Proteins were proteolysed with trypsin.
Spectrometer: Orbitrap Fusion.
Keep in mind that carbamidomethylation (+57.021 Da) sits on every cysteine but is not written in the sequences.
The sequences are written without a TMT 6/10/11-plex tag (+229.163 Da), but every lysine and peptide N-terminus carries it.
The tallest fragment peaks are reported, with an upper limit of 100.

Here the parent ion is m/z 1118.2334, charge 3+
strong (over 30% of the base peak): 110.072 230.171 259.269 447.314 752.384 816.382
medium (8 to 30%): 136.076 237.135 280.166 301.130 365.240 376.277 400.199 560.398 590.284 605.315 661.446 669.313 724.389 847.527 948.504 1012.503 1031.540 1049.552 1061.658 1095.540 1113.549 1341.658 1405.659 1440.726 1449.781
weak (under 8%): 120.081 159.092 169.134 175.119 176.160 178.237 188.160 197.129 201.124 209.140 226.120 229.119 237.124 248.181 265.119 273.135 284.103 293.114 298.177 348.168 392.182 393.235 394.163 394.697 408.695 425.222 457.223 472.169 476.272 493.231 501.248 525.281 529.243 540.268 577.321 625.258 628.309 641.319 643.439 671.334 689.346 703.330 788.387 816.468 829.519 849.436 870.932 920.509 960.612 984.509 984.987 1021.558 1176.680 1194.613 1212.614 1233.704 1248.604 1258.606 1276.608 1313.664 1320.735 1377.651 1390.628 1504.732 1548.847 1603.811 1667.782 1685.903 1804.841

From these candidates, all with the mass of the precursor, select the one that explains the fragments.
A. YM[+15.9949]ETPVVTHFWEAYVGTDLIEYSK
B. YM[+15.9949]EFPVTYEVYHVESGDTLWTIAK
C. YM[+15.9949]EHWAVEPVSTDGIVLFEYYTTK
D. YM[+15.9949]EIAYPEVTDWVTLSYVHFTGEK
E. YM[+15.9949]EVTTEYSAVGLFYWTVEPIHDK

Candidate B. The matched b and y ions number 4 for A, 24 for B, 5 for C, 7 for D and 4 for E.

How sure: confident
What each peak is: 110.072 H immonium; 120.081 F immonium; 136.076 Y immonium; 159.092 W immonium; 169.134 int(PV-CO); 197.129 int(PV); 201.124 int(VT); 209.140 int(HV-CO); 229.119 int(EV); 230.171 whole tag; 237.124 int(TY-CO); 237.135 int(HV); 265.119 int(TY); 273.135 int(YH-CO); 280.166 int(PVT-H2O); 293.114 int(YE); 298.177 int(PVT); 301.130 int(YH); 365.240 a1; 376.277 y1; 392.182 int(YEV); 393.235 b1; 394.163 int(TYE); 400.199 int(VYH); 447.314 y2; 476.272 b2-CH4SO; 493.231 int(VTYE); 529.243 int(EVYH); 540.268 b2; 560.398 y3; 590.284 int(PVTYE); 605.315 b3-CH4SO; 641.319 a3; 643.439 y4-H2O; 661.446 y4; 669.313 b3; 752.384 b4-CH4SO; 788.387 a4; 816.382 b4; 829.519 y5-H2O; 847.527 y5; 849.436 b5-CH4SO; 948.504 b6-CH4SO; 960.612 y6; 984.509 a6; 1012.503 b6; 1049.552 b7-CH4SO; 1061.658 y7; 1095.540 b7-H2O; 1113.549 b7; 1176.680 y8; 1212.614 b8-CH4SO; 1233.704 y9; 1258.606 b8-H2O; 1276.608 b8; 1320.735 y10; 1341.658 b9-CH4SO; 1405.659 b9; 1440.726 b10-CH4SO; 1449.781 y11; 1504.732 b10; 1548.847 y12; 1667.782 b11; 1685.903 y13; 1804.841 b12